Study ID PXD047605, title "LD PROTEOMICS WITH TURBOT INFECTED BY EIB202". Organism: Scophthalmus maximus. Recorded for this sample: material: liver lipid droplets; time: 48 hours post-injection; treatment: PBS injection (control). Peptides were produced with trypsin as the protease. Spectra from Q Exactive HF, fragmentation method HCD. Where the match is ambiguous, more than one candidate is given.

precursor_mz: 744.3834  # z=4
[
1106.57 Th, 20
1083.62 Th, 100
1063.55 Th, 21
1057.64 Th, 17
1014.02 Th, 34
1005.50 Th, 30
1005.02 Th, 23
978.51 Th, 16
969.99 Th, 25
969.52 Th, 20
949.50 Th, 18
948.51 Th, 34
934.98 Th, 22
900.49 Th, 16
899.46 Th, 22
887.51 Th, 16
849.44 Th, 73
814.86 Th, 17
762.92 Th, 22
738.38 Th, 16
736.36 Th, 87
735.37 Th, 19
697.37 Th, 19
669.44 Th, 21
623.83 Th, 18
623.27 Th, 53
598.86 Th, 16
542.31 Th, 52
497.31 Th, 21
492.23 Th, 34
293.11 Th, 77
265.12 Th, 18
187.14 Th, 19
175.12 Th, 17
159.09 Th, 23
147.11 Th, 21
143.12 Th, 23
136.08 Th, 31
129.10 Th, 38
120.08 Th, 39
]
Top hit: IKPHGTVTAANSSFLTDGASAVLIMSEEK
Confidence: 0.90
Also possible: none found
Calculated mass: 2973.5117 Da
Precursor error: -2.4 ppm
Intensity explained: 55%
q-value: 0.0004
Identified fragments: {"Imm-F": 120.08, "y1-18": 129.10, "y1": 147.11, "y4": 492.23, "y5": 623.27, "b13-18^2+": 623.83, "b14-18^2+": 697.37, "y6": 736.36, "b15^2+": 762.92, "y7": 849.44, "b9-18": 887.51, "b18^2+": 899.46, "b19^2+": 934.98, "y8": 948.51, "b20-17^2+": 969.99, "b20^2+": 978.51, "b21-18^2+": 1005.02, "b21-17^2+": 1005.50, "b21^2+": 1014.02, "b22^2+": 1063.55, "y10": 1106.57}